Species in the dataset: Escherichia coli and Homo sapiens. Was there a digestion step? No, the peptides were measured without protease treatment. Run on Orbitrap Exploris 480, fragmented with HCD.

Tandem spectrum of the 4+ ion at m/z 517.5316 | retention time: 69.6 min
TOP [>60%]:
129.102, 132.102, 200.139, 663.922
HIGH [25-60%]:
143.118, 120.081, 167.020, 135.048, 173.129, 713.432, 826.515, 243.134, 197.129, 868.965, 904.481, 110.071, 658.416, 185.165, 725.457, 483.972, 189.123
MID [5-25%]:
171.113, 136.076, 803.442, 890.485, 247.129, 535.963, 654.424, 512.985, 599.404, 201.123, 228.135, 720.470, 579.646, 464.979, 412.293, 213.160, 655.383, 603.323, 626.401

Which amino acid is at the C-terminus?
L/I, that is, leucine or isoleucine.

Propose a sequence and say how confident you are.
  SILRKDIPSFERYMAQL (0.99)

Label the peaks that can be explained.
immonium F = 120.081; y1 = 132.102; immonium Y = 136.076; a2 = 173.129; b5^3 = 200.139; b2 = 201.123; y2-NH3 = 243.134; b13^3 = 535.963; b14^3 = 579.646; b15^3 = 603.323; b6 = 713.432; b13^2 = 803.442; b7 = 826.515; b14^2 = 868.965; b15^2 = 904.481

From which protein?
26S proteasome non-ATPase regulatory subunit 8 (PSMD8, P48556, Homo sapiens), residues 155 to 171.

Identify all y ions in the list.
y1.